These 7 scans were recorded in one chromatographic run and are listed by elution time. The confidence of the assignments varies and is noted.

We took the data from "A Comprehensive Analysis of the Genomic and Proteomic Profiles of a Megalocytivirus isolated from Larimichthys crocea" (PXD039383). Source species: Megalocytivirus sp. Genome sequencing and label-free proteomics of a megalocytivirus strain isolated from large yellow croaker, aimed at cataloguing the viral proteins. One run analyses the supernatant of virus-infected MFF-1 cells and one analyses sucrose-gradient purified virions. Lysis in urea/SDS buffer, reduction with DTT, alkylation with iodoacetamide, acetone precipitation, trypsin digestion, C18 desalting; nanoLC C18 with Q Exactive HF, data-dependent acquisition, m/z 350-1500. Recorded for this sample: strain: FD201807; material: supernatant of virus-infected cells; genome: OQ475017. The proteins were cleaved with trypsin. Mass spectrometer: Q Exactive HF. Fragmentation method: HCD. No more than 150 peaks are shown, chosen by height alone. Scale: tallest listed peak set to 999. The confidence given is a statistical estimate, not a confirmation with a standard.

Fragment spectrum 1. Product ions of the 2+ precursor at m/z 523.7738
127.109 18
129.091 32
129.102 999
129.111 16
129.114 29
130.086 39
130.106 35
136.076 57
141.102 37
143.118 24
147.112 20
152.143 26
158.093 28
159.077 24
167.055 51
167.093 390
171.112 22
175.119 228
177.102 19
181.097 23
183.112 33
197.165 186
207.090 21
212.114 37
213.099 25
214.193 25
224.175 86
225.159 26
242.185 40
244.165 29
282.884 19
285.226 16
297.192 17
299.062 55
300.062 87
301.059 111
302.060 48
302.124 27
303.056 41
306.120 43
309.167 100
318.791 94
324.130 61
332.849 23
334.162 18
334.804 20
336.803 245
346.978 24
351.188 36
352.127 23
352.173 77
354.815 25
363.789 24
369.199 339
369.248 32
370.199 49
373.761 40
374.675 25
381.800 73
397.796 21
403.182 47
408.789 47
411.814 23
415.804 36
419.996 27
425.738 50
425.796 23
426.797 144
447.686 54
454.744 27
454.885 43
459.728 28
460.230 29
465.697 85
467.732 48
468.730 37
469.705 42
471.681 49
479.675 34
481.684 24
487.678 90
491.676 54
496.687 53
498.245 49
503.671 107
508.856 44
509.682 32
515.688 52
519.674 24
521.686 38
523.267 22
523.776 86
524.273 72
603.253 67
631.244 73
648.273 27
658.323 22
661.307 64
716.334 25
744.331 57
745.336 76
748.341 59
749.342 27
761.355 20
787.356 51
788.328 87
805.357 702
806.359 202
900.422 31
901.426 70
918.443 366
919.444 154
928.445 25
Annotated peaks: 175.119 is y1, 369.199 is y2, 498.245 is y3, 661.307 is y4, 748.341 is y5, 374.675 is y5^2+, 805.357 is y6, 403.182 is y6^2+, 918.443 is y7, 459.728 is y7^2+, 242.185 is b2, 158.093 is y1-NH3, 351.188 is y2-H2O, 352.173 is y2-NH3, 787.356 is y6-H2O, 788.328 is y6-NH3, 900.422 is y7-H2O, 901.426 is y7-NH3, 224.175 is b2-H2O, 225.159 is b2-NH3, 214.193 is a2, 523.776 is p^2+, 129.114 is imm. R, 136.076 is imm. Y, 370.199 is y2 iso1, 460.230 is y7^2+ iso1, 524.273 is p^2+ iso1, 749.342 is y5 iso1, 806.359 is y6 iso1, 919.444 is y7 iso1
Proposed peptide: KLGSYEH[Carbamidomethyl]R, more likely than not

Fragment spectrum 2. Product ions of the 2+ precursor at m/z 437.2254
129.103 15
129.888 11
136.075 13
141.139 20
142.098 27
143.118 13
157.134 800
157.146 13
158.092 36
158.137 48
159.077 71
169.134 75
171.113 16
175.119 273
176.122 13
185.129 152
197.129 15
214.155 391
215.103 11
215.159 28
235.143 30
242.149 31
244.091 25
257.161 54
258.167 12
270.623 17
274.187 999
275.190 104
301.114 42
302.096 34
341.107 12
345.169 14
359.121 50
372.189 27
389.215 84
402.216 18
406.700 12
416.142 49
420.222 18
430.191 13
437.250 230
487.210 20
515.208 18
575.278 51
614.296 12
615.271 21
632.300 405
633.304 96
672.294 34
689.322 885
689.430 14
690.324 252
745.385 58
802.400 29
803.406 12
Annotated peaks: 175.119 is y1, 274.187 is y2, 389.215 is y3, 575.278 is y4, 632.300 is y5, 689.322 is y6, 802.400 is y7, 185.129 is b2, 242.149 is b3, 158.092 is y1-NH3, 257.161 is y2-NH3, 372.189 is y3-NH3, 615.271 is y5-NH3, 672.294 is y6-NH3, 157.134 is a2, 214.155 is a3, 143.118 is int(LG-CO), 171.113 is int(LG), 215.103 is int(DV), 244.091 is int(GE[Carbamidomethyl]), 301.114 is int(GGE[Carbamidomethyl]), 302.096 is int(E[Carbamidomethyl]D), 341.107 is int(GE[Carbamidomethyl]D-H2O), 359.121 is int(GE[Carbamidomethyl]D), 416.142 is int(GGE[Carbamidomethyl]D), 158.137 is a2 iso1, 176.122 is y1 iso1, 215.159 is a3 iso1, 258.167 is y2-NH3 iso1, 275.190 is y2 iso1, 633.304 is y5 iso1, 690.324 is y6 iso1, 803.406 is y7 iso1
Proposed peptide: ALGGE[Carbamidomethyl]DVR, more likely than not

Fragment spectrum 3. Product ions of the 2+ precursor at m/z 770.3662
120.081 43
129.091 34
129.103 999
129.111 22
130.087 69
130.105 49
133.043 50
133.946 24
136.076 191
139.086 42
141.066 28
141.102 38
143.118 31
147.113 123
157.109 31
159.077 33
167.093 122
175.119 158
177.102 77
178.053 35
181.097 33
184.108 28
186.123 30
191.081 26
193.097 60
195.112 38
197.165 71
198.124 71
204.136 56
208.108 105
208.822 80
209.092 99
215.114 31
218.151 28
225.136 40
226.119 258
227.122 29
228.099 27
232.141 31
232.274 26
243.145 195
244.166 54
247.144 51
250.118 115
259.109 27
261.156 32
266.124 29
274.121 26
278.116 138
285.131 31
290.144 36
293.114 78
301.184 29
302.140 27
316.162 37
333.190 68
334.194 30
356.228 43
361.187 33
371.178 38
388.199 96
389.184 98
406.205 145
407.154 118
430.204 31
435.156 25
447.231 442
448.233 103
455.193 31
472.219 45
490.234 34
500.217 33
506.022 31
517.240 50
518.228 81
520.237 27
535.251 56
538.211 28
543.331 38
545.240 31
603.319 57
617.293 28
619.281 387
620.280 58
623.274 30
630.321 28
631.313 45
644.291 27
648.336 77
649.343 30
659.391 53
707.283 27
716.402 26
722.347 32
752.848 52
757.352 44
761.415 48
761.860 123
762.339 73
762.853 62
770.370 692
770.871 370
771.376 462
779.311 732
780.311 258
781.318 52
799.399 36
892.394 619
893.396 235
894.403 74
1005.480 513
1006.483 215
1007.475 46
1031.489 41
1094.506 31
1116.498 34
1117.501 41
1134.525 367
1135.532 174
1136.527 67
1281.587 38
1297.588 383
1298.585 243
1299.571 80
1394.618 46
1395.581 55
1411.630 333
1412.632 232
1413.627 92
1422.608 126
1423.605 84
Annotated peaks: nothing assigned
Proposed peptide: none found

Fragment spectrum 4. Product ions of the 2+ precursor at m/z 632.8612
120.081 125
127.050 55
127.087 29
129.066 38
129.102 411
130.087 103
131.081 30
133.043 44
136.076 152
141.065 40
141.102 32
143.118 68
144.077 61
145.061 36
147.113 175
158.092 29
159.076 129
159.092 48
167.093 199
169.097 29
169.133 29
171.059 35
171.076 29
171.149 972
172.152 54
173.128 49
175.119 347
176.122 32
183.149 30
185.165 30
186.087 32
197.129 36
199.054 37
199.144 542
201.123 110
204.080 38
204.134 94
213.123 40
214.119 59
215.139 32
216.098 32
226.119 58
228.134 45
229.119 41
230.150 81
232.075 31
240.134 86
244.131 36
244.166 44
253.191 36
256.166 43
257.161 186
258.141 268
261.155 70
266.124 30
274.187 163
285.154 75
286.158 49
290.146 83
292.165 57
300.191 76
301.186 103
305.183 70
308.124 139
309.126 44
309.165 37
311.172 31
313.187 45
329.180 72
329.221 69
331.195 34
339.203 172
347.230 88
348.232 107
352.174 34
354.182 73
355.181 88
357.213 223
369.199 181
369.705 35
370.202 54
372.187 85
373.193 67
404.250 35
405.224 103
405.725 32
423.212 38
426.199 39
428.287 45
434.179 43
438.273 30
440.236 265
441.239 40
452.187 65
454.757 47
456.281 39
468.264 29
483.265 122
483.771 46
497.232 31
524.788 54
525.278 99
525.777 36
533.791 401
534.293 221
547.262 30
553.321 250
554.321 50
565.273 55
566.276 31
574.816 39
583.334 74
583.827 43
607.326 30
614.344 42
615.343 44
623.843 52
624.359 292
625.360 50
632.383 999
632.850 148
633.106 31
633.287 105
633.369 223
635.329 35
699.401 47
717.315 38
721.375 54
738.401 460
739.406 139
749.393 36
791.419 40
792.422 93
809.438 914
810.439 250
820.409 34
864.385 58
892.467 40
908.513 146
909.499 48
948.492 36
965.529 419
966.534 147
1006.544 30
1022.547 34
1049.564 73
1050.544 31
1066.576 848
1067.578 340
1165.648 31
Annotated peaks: 175.119 is y1, 369.199 is y2, 440.236 is y3, 553.321 is y4, 624.359 is y5, 738.401 is y6, 809.438 is y7, 405.224 is y7^2+, 908.513 is y8, 454.757 is y8^2+, 965.529 is y9, 483.265 is y9^2+, 1066.576 is y10, 533.791 is y10^2+, 1165.648 is y11, 199.144 is b2, 300.191 is b3, 357.213 is b4, 456.281 is b5, 158.092 is y1-NH3, 352.174 is y2-NH3, 423.212 is y3-NH3, 607.326 is y5-NH3, 721.375 is y6-NH3, 524.788 is y10-H2O^2+, 525.278 is y10-NH3^2+, 574.816 is y11-NH3^2+, 339.203 is b4-H2O, 438.273 is b5-H2O, 171.149 is a2, 428.287 is a5, 131.081 is int(TG-CO), 141.065 is int(TG-H2O), 159.076 is int(TG), 173.128 is int(VT-CO), 186.087 is int(AN), 201.123 is int(VT), 228.134 is int(GVA), 256.166 is int(ALA), 266.124 is int(AH[Carbamidomethyl]), 285.154 is int(VAN), 329.180 is int(TGVA), 172.152 is a2 iso1, 176.122 is y1 iso1, 370.202 is y2 iso1, 405.725 is y7^2+ iso1, 441.239 is y3 iso1, 483.771 is y9^2+ iso1, 525.777 is y10-NH3^2+ iso1, 534.293 is y10^2+ iso1, 554.321 is y4 iso1, 625.360 is y5 iso1, 739.406 is y6 iso1, 810.439 is y7 iso1, 966.534 is y9 iso1, 1067.578 is y10 iso1
Proposed peptide: VVTGVANALAH[Carbamidomethyl]R, highly likely
Theoretical neutral mass: 1263.7048 Da
Bond coverage: 11 of 11
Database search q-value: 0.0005

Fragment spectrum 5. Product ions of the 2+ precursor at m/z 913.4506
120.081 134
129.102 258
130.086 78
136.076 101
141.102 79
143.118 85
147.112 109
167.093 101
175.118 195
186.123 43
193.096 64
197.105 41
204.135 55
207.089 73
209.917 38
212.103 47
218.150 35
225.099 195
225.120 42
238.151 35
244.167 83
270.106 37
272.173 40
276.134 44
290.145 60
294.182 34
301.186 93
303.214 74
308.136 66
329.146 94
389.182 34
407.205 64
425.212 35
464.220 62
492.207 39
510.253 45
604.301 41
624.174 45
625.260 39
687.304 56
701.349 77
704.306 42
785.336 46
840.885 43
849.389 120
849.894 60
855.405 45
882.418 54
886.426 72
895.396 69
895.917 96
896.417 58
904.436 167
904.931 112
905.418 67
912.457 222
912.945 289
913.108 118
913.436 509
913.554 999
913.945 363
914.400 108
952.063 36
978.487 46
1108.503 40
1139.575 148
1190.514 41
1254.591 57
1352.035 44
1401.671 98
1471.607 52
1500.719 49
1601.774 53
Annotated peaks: 147.112 is y1, 303.214 is y2, 604.301 is y4, 701.349 is y5, 1139.575 is y9, 1254.591 is y10, 1401.671 is y11, 1500.719 is y12, 1601.774 is y13, 225.099 is b2, 425.212 is b4, 687.304 is b6, 129.102 is y1-H2O, 130.086 is y1-NH3, 207.089 is b2-H2O, 308.136 is b3-H2O, 407.205 is b4-H2O, 1108.503 is b10-NH3, 197.105 is a2, 904.436 is p-H2O^2+, 913.436 is p^2+, 120.081 is imm. F, 904.931 is p-H2O^2+ iso1, 913.945 is p^2+ iso1
Proposed peptide: HSTVFDNLPNPED[Carbamidomethyl]RK, about even; else HSTVFDNLPNPE[Carbamidomethyl]DRK, less likely
Localization is not certain.

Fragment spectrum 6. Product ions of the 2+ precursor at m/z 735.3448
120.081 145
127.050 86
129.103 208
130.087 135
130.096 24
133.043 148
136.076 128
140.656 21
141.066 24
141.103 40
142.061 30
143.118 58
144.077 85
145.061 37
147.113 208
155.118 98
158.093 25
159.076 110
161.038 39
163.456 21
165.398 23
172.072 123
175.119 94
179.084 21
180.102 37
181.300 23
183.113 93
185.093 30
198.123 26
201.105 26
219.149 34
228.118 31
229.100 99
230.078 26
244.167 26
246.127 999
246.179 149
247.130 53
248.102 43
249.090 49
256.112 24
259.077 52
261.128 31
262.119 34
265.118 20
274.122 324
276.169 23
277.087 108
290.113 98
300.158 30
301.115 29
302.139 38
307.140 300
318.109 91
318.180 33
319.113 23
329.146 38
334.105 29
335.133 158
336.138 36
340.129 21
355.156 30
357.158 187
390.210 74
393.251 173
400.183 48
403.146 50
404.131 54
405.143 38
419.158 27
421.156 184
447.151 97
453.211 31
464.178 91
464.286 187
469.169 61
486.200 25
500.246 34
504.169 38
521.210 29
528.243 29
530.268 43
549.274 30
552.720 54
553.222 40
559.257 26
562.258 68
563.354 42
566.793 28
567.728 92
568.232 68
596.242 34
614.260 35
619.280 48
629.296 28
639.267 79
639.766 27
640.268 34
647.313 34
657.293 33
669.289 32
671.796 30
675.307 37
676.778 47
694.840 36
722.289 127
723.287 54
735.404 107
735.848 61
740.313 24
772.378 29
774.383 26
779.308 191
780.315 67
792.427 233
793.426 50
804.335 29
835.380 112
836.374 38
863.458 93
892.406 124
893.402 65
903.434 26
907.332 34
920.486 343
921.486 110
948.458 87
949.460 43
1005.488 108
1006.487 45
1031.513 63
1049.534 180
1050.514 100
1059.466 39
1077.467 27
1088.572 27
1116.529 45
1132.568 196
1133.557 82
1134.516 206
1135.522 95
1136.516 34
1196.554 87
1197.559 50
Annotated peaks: 147.113 is y1, 246.179 is y2, 393.251 is y3, 464.286 is y4, 563.354 is y5, 792.427 is y7, 863.458 is y8, 920.486 is y9, 1049.534 is y10, 1196.554 is y11, 274.122 is b2, 421.156 is b3, 907.332 is b8, 129.103 is y1-H2O, 130.087 is y1-NH3, 1031.513 is y10-H2O, 1132.568 is y11-CH4SO, 256.112 is b2-H2O, 357.158 is b3-CH4SO, 403.146 is b3-H2O, 486.200 is b4-CH4SO, 614.260 is b6-CH4SO, 133.043 is a1, 246.127 is a2, 301.115 is int(AGD[Carbamidomethyl]), 318.180 is int(VAF), 329.146 is int(GD[Carbamidomethyl]V), 334.105 is int(M[Oxidation]EG), 400.183 is int(AGD[Carbamidomethyl]V), 405.143 is int(M[Oxidation]EGA), 120.081 is imm. F, 247.130 is a2 iso1, 793.426 is y7 iso1, 921.486 is y9 iso1, 1197.559 is y11 iso1
Proposed peptide: C[Carbamidomethyl]LM[Oxidation]EGAGD[Carbamidomethyl]VAFVK, more likely than not

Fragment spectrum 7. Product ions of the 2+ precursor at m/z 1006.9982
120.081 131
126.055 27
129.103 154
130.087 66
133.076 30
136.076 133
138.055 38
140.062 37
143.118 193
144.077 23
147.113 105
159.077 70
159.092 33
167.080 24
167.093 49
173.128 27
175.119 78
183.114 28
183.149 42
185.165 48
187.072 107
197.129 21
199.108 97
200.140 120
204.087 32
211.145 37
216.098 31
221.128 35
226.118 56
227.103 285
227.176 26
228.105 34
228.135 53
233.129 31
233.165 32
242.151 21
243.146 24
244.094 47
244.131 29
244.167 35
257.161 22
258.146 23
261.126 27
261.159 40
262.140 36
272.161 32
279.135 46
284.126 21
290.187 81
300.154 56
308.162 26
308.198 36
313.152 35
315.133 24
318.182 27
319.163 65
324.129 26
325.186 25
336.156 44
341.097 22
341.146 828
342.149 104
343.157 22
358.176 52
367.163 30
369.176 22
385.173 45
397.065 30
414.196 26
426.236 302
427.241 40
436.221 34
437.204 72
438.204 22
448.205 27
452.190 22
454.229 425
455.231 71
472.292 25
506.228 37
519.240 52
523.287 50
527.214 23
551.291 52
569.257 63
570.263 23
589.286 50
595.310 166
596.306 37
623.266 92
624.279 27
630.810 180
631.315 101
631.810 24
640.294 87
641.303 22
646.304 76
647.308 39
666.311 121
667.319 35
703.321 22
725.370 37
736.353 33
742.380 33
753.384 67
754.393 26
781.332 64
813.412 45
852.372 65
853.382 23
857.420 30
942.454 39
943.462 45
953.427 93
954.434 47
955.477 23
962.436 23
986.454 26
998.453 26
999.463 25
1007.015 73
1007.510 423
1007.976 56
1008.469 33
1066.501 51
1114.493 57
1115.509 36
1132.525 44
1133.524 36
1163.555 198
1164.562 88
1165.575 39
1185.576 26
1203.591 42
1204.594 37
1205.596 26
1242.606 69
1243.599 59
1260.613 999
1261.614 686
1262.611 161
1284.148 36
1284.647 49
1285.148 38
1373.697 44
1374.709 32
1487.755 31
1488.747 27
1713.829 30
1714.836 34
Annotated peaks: 147.113 is y1, 262.140 is y2, 448.205 is y3, 519.240 is y4, 666.311 is y5, 781.332 is y6, 852.372 is y7, 953.427 is y8, 1066.501 is y9, 1163.555 is y10, 1260.613 is y11, 630.810 is y11^2+, 1373.697 is y12, 1487.755 is y13, 1713.829 is y15, 857.420 is y15^2+, 187.072 is b2, 300.154 is b3, 640.294 is b6, 753.384 is b7, 129.103 is y1-H2O, 130.087 is y1-NH3, 244.131 is y2-H2O, 1242.606 is y11-H2O, 623.266 is b6-NH3, 736.353 is b7-NH3, 159.077 is a2, 272.161 is a3, 308.198 is int(LPP), 325.186 is int(NLP), 341.146 is int(PEN), 454.229 is int(IPEN), 595.310 is int(PPLTAD), 120.081 is imm. F, 342.149 is int(PEN) iso1, 455.231 is int(IPEN) iso1, 631.315 is y11^2+ iso1, 667.319 is y5 iso1, 754.393 is b7 iso1, 853.382 is y7 iso1, 954.434 is y8 iso1, 1164.562 is y10 iso1, 1165.575 is y10 iso2, 1261.614 is y11 iso1, 1262.611 is y11 iso2, 1374.709 is y12 iso1, 1488.747 is y13 iso1, 1714.836 is y15 iso1
Proposed peptide: DAIPENLPPLTADFAE[Carbamidomethyl]DK, about even; else DAIPENLPPLTADFAED[Carbamidomethyl]K, less likely
Localization is not certain.